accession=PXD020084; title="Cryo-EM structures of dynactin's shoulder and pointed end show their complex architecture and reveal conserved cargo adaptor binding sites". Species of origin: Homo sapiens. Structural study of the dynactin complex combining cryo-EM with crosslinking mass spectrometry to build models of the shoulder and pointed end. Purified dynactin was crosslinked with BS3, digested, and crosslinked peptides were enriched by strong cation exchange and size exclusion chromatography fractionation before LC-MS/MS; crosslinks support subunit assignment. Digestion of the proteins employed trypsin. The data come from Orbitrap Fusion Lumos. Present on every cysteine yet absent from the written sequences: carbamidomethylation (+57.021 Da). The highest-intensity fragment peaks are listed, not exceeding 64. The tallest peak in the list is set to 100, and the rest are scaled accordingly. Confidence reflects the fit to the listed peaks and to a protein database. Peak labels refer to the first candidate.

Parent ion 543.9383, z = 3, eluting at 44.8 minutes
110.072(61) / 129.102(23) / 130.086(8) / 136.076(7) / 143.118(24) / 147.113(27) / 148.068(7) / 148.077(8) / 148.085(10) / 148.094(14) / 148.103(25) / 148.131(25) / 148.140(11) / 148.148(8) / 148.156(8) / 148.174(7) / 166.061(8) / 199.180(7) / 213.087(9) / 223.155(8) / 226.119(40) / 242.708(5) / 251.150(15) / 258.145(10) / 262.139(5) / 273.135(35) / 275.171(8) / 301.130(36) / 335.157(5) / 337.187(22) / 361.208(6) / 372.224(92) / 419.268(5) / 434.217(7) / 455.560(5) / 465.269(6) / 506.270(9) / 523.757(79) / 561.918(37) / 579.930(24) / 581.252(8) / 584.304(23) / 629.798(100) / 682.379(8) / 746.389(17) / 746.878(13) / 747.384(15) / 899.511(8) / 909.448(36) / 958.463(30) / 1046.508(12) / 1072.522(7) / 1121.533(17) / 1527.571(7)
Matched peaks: Imm-H (110.07), y1-H2O (129.10), y1-NH3 (130.09), Imm-Y (136.08), y1 (147.11), internal-DP (213.09), internal-PQ (226.12), y2-NH3 (258.15), a2 (273.14), y2 (275.17), b2 (301.13), y3 (372.22), b8++ (523.76), y5 (584.30), b10++ (629.80), y12++ (746.88), y12++ isotope (747.38), b8 (1046.51)
Putative peptide: HYVDRLFDPDPQK, 99%
Formula: C74H108N20O22
Calculated mass: 1628.7947 Da
Matched intensity: 57%
Backbone bonds with an ion: 6 of 12
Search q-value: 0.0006
Precursor neutral mass: 1628.793 Da
Order taken from the database: V3-D8, P9-D10